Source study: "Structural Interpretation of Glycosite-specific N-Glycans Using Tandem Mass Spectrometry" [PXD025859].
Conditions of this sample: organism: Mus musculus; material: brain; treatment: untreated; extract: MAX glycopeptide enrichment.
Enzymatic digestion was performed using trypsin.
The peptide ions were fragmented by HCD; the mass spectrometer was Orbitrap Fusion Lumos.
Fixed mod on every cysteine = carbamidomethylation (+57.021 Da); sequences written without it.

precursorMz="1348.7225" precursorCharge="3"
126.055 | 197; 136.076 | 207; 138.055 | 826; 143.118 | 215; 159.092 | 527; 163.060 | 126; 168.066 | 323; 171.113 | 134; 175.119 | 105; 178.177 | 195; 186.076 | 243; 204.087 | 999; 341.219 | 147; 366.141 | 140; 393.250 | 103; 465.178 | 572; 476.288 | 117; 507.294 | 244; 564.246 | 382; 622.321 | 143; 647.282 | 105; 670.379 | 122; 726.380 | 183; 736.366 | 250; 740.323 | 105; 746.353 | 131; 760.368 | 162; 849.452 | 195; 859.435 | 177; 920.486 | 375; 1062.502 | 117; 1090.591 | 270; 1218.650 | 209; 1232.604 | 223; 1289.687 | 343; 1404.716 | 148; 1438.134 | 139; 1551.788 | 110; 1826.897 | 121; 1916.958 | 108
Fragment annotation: 159.092 imm(W), 136.076 imm(Y), 726.380 y7, 859.435 y16-NH3²⁺, 622.321 y11-H2O²⁺, 670.379 b6
Rank 1: DKAELILPNGQEVDIPISYLTSVSSLIVWHPANPAEK
Assignment confidence: 60%
Lower-ranked matches: none
Neutral mass: 4043.146 Da